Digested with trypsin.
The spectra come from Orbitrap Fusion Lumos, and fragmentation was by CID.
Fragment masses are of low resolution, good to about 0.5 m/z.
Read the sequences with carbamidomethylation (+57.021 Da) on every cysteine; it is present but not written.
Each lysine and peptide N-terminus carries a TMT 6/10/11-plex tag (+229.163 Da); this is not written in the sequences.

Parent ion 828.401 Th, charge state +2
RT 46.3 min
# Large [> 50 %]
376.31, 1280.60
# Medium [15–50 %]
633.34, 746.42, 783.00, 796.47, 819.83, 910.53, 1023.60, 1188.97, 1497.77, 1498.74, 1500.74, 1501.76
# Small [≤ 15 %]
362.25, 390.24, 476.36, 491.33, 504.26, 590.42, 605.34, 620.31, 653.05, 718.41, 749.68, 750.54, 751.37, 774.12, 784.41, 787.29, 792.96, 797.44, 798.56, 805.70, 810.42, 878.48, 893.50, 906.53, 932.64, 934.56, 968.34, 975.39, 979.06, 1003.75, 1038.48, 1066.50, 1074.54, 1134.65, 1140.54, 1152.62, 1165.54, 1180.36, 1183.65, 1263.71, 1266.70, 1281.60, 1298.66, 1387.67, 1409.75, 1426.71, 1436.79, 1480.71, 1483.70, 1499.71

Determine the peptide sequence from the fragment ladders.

The precursor at m/z 828.401, charge 2+, has a neutral mass of 1654.787 Da.

y ladder from the C-terminus, baseline water + proton = 19.018:
y1 376.31: +357.29 = K(+229.16)
y2 491.33: +115.02 = D
y3 590.42: +99.09 = V
y4 750.54: +160.12 = C(+57.02)
y5 910.53: +159.99 = C(+57.02)
y6 1023.60: +113.07 = L/I
y7 1152.62: +129.02 = E
y8 1266.70: +114.08 = N
Delta mass, final y ion to intact peptide (MH+): 389.09 = C(+57.02) with the terminal +229.16

b-ion ladder, read starting at the N-terminus, from a single proton (1.007):
b1 390.24: +389.23 = C(+57.02) with the terminal +229.16
b2 504.26: +114.02 = N
b3 633.34: +129.08 = E
b4 746.42: +113.08 = L/I
b5 906.53: +160.11 = C(+57.02)
b6 1066.50: +159.97 = C(+57.02)
b7 1165.54: +99.04 = V
b8 1280.60: +115.06 = D
(MH+ - H2O) less the final b ion: 357.18 = K(+229.16)

It matches CNEICCVDK, which is 1654.788 Da by calculation. Caveat: nothing in these steps tells L from I.

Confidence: high
Interpreted peaks: 362.25 -> a1; 376.31 -> y1; 390.24 -> b1; 476.36 -> a2; 491.33 -> y2; 504.26 -> b2; 590.42 -> y3; 605.34 -> a3; 633.34 -> b3; 718.41 -> a4; 746.42 -> b4; 750.54 -> y4; 751.37 -> y4 13C; 878.48 -> a5; 893.50 -> y5-17; 906.53 -> b5; 910.53 -> y5; 1023.60 -> y6; 1038.48 -> a6; 1066.50 -> b6; 1134.65 -> y7-18; 1152.62 -> y7; 1165.54 -> b7; 1263.71 -> b8-17; 1266.70 -> y8; 1280.60 -> b8; 1281.60 -> b8 13C